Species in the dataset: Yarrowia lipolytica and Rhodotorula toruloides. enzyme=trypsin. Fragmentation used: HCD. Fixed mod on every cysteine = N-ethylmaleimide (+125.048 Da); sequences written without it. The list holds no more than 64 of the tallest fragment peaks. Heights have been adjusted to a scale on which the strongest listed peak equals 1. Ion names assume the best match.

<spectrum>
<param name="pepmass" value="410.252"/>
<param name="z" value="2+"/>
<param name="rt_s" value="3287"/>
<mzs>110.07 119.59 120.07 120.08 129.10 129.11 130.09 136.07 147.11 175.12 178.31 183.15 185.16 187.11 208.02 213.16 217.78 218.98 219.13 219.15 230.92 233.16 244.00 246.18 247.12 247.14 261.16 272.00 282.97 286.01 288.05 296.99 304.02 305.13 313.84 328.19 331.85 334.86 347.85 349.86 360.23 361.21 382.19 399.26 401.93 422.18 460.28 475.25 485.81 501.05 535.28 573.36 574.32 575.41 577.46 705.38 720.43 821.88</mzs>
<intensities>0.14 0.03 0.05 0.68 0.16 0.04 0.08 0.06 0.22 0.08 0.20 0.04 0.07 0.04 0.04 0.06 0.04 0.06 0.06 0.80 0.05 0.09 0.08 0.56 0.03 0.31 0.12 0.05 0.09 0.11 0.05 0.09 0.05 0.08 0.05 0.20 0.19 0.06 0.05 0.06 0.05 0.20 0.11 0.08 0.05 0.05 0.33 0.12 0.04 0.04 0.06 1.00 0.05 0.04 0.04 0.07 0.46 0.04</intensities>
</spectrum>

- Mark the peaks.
  immonium F = 120.08, y1-H2O = 129.10, y1-NH3 = 130.09, y1 = 147.11, int(IV-CO) = 185.16, int(IV) = 213.16, a2 = 219.15, y2 = 246.18, b2 = 247.14, int(DIV) = 328.19, b4 = 475.25, y5 = 573.36, b5 = 574.32, y6 = 720.43

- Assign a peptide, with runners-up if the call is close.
  - VFDIVVK (90%)

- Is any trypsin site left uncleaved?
  Zero missed sites.

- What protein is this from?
  Vacuolar segregation protein 7 (YALI1_F02726g, A0A1D8NLL3, Yarrowia lipolytica), residues 713 to 719 (not unique: other genes encoding it, 2).

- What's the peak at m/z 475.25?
  For m/z 475.25, the assignment is b4: the first 4 residues (VFDI), charge 1+.

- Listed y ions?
  y1, y2, y5 and y6.